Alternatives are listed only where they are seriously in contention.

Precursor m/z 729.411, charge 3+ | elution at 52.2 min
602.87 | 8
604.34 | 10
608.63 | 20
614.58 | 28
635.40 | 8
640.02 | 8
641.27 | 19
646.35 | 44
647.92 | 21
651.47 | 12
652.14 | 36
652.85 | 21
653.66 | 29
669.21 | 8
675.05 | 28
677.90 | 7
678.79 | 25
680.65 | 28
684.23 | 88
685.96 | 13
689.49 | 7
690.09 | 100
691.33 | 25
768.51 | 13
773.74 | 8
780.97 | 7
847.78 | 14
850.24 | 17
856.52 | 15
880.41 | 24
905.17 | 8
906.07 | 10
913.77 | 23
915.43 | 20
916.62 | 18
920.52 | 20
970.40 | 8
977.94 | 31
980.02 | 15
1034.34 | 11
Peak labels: 690.09: b(18)+++, 652.14: y(5) or b(17)+++, 977.94: b(17)++, 913.77: b(16)++, 915.43: y(16)++, 1034.34: b(18)++, 635.40: y(5)-NH3
Suggested sequence: DIKAAKPKPENKLTYQQLT
Reliability: 90%
Modified residues: none
Theoretical neutral mass: 2185.2107 Da
Matched intensity: 27%
Bonds covered: 4 of 18
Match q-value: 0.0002
Protein's organism: Schizosaccharomyces pombe
Precursor neutral mass: 2185.211 Da
Residues whose order the peaks leave open: D1-K3, A4-Q16

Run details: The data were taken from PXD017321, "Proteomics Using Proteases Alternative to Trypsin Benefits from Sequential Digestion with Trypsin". Origin (species): Schizosaccharomyces pombe OY26. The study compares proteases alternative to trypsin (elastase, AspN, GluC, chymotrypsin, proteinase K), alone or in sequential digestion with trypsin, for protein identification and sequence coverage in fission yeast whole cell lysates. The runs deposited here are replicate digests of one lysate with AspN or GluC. Recorded for this sample: strain: oy26; material: whole cell lysate; extract: in-gel digest with AspN. The protease used was Asp-N. MS2 spectra: CID, acquired on LTQ Orbitrap Elite. Fragments were measured at unit resolution, so match them within 0.5 m/z.